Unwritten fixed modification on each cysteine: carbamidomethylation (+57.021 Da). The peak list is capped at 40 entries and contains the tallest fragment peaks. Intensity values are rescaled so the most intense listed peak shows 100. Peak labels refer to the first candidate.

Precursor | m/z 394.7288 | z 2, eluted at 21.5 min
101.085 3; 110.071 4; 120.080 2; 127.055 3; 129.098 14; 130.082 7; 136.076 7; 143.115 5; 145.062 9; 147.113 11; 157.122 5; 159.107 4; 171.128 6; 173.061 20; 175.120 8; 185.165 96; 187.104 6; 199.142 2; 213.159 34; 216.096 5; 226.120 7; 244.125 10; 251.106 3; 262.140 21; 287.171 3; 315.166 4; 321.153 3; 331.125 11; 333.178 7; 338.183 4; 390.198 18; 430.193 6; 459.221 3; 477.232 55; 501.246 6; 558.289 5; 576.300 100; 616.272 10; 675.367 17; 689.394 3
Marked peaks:
147.113 → y1 +K
262.140 → y2 +D
333.178 → y3 +A
390.198 → y4 +G
477.232 → y5 +S
576.300 → y6 +V
675.367 → y7 +V
338.183 → y7(2+)
213.159 → b2 +LV
244.125 → y2-H2O
315.166 → y3-H2O
459.221 → y5-H2O
558.289 → y6-H2O
185.165 → a2
145.062 → SG internal
199.142 → VV internal
216.096 → SGA internal
331.125 → SGAD internal
Potential peptides: {"LVVSGADK": 0.99}
Molecular formula: C34H61N9O12; Calculated monoisotopic mass: 787.4440 Da; Precursor mass error: -1.2 ppm; Intensity explained: 75%; Bonds covered: 7 of 7; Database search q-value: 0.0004; Protein: Desmoglein-3 (DSG3, P32926); Protein positions: 235-242; Taxon: Homo sapiens

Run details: Sample source (organism): Homo sapiens. Experimental condition: material: saliva. Protein digestion was performed with trypsin. Analysis was carried out on Q Exactive.